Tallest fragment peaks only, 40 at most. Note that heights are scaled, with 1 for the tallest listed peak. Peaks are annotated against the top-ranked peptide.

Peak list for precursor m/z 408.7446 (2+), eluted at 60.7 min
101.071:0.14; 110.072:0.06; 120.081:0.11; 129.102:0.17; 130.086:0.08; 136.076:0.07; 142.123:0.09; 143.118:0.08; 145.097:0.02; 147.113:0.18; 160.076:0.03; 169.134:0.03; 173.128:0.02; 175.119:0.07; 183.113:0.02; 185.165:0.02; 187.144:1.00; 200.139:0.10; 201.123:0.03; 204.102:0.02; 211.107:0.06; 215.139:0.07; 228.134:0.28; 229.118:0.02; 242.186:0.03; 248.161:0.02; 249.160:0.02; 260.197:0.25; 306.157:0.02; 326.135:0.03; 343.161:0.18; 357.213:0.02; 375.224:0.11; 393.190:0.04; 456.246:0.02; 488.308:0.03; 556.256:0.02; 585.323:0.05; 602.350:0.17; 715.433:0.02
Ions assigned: 147.113 y1, 260.197 y2, 375.224 y3, 488.308 y4, 602.350 y5, 715.433 y6, 215.139 b2, 129.102 y1-H2O, 130.086 y1-NH3, 242.186 y2-H2O, 357.213 y3-H2O, 585.323 y5-NH3, 187.144 a2, 200.139 int IN-CO, 201.123 int LD-CO, 228.134 int IN, 229.118 int LD, 343.161 int NLD, 456.246 int INLD
Leading candidate: TINLDLK (99%)
PTMs: none; Chemical formula: C36H65N9O12; Matched intensity: 74%; Bonds covered: 6 of 6; Termini: one end was not made by the enzyme

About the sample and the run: Source organism: Arabidopsis thaliana. Conditions of this sample: genotype: FER-GFP transgenic; treatment: FER-GFP pull-down. Enzymatic digestion was performed using trypsin. Fragmentation: HCD; instrument: Q Exactive Plus.